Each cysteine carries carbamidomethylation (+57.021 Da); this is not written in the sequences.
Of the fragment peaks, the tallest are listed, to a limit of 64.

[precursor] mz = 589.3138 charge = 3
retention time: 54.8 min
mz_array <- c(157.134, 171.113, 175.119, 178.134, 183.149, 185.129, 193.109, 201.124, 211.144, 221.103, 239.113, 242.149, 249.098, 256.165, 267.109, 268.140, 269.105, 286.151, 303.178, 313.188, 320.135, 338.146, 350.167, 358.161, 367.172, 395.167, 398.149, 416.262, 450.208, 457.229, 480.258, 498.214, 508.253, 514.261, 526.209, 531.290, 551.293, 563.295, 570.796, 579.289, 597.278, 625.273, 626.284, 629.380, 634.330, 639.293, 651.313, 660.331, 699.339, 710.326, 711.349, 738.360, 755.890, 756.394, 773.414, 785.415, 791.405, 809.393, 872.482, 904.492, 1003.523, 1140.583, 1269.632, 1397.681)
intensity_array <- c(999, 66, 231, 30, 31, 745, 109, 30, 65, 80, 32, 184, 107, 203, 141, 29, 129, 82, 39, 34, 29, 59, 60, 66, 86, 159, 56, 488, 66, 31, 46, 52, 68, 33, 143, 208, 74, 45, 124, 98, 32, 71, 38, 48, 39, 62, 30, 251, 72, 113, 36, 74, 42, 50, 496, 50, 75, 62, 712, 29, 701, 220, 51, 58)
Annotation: 157.134 is a2, 185.129 is b2, 872.482 is y7, 1003.523 is y8, 773.414 is y6, 416.262 is y3, 660.331 is y5, 175.119 is y1, 1140.583 is y9, 531.290 is y4, 256.165 is b3, 242.149 is LQ internal, 395.167 is GAEH internal, 267.109 is EH internal, 269.105 is HM internal, 570.796 is y9²⁺, 249.098 is EH-H2O internal, 286.151 is y2-NH3, 791.405 is y14²⁺, 699.339 is y12²⁺, 358.161 is IED internal, 171.113 is LG internal, 338.146 is AEH internal, 1397.681 is y12, 398.149 is EHM internal, 1269.632 is y10, 756.394 is y6-NH3, 755.890 is y13²⁺, 303.178 is y2, 313.188 is ALGA internal, 514.261 is y4-NH3, 239.113 is EH-CO internal, 457.229 is VIED internal, 320.135 is AEH-H2O internal
Top candidate: ALALGAEHMVIEDLQR, 99%
Elemental formula: C76H128N22O24S
Calculated mass: 1764.9193 Da
Explained intensity: 80%
Backbone bonds with an ion: 13 of 15
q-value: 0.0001
Protein match: Argininosuccinate synthase (MMYC01_202371, A0A175W9J8)
Residues: 50-65
Protein's organism: Madurella mycetomatis
Measured neutral mass: 1764.920 Da

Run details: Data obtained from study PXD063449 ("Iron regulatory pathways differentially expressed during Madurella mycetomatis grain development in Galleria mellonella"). Sample from Madurella mycetomatis. Sample details: strain: MM55; material: mycelia; treatment: iron limitation; time: 7 days; medium: iron-deplete yeast nitrogen base with glucose and glutamine, pH 6.5; extract: SDS lysate, FASP tryptic digest. Proteins were subjected to digestion with trypsin. Note that the data were acquired on Q Exactive with HCD fragmentation.